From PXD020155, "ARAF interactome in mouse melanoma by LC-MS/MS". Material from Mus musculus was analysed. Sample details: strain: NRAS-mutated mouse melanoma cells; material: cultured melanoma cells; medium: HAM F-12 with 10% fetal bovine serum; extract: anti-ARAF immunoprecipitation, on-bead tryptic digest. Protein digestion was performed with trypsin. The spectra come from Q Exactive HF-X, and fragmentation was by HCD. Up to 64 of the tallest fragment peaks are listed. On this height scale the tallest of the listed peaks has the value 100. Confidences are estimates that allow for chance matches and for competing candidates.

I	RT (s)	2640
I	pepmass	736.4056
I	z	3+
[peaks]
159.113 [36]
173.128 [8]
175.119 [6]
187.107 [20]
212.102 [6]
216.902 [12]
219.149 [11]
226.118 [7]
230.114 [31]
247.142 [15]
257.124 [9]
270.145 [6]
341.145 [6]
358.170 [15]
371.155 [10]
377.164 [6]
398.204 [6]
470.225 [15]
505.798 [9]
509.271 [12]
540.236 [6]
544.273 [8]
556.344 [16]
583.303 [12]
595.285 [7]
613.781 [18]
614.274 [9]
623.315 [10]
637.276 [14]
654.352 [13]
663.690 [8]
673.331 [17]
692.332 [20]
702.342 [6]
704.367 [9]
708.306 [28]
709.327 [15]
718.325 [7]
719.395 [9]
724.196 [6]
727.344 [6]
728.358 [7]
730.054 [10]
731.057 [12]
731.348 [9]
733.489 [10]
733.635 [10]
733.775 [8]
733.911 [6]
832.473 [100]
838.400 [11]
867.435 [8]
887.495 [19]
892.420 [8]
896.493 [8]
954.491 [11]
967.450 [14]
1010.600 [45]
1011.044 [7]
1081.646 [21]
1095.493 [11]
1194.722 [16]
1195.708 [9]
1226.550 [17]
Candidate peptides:
1. SVTQQPGSEVIAPQKTPAQLK: probable, 90%
Chemical formula: C96H163N27O32
Theoretical neutral mass: 2206.1957 Da
Error: -0.4 ppm
Protein: Valine--tRNA ligase (Vars1, Q9Z1Q9)
Protein positions: 215-235
Organism: Mus musculus
Residues whose order the peaks leave open: S1-V2, T3-Q4, P6-V10, P13-T16, P17-K21
Explained peaks:
ion	m/z
a2	159.11
b2	187.11
b3-H2O	270.15
int TQQ	358.17
int PGSE	371.16
b4-H2O	398.20
int PGSEV	470.23
y9(2+)	505.80
b5	544.27
y5	556.34
b6-H2O	623.32
y16(2+)	832.47
y17-H2O(2+)	887.50
y17(2+)	896.49
y9	1010.60
y10	1081.65
y11	1194.72